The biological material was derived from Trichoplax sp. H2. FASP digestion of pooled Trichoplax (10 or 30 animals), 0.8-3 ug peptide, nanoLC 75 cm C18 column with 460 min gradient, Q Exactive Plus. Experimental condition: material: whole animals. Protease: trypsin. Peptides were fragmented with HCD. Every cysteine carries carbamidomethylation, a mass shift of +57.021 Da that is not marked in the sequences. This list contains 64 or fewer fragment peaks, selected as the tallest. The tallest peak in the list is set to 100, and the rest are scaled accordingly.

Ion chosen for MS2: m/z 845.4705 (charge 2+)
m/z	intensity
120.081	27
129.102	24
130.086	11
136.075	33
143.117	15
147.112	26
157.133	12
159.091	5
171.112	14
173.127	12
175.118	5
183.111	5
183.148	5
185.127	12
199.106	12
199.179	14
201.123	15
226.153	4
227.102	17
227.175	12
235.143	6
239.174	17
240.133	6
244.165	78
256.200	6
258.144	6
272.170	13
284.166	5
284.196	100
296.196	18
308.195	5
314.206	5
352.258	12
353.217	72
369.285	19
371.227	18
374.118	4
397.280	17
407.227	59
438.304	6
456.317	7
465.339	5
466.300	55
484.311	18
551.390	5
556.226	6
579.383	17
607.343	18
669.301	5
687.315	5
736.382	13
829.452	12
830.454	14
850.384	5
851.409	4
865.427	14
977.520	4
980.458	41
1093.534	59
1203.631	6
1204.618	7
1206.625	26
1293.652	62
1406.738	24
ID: LGILSILDEESIYPK
Confidence in the match: 0.99
PTMs: none | Calculated mass: 1688.9237 Da | Intensity explained: 73% | Bond coverage: 12 of 14 | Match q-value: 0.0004 | Protein match: Myosin motor domain-containing protein (TRIADDRAFT_20764, B3RQ46) | Order not fixed by the main ion series: L1-G2, S11-I12
Fragment annotation: y1-H2O 129.102 | y1-NH3 130.086 | imm(Y) 136.075 | a2 143.117 | y1 147.112 | b2 171.112 | internal-LS-CO 173.127 | internal-LS-H2O 183.111 | internal-IL-CO 199.179 | internal-LS 201.123 | y2-H2O 226.153 | internal-IL 227.175 | y2 244.165 | a3 256.200 | b3 284.196 | internal-ILS-H2O 296.196 | internal-ILS 314.206 | a4 369.285 | internal-GILS 371.227 | internal-DEE 374.118 | b4 397.280 | y3 407.227 | a5 456.317 | b5-H2O 466.300 | b5 484.311 | b6-H2O 579.383 | y5 607.343 | y6 736.382 | y7 865.427 | y8 980.458 | y9 1093.534 | y10 1206.625 | y11 1293.652 | y12 1406.738